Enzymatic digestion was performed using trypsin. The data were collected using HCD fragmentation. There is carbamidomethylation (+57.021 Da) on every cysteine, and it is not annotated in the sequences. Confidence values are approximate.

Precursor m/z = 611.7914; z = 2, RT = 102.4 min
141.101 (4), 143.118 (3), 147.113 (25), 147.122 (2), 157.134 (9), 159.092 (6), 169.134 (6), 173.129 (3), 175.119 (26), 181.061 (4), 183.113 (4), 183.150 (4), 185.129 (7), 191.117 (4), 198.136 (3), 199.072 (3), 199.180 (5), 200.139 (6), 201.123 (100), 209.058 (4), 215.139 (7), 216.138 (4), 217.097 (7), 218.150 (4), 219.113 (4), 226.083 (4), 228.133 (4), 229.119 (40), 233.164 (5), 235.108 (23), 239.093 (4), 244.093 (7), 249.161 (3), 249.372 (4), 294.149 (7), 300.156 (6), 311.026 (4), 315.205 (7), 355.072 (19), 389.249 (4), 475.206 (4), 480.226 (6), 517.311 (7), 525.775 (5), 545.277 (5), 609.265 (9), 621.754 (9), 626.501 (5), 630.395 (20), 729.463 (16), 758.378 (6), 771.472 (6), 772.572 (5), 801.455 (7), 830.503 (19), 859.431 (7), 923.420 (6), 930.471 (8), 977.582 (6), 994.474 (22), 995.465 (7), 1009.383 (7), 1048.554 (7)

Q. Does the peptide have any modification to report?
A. Yes, record oxidation on M9.

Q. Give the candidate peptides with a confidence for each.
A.
1) DIATNVEWM(ox)K	0.99

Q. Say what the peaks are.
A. 147.113 is y1, 159.092 is imm W, 201.123 is a2, 229.119 is b2, 294.149 is y2, 300.156 is b3, 480.226 is y3, 545.277 is y9-H2O++, 609.265 is y4, 758.378 is y6-CH4SO, 859.431 is y7-CH4SO, 923.420 is y7, 930.471 is y8-CH4SO, 994.474 is y8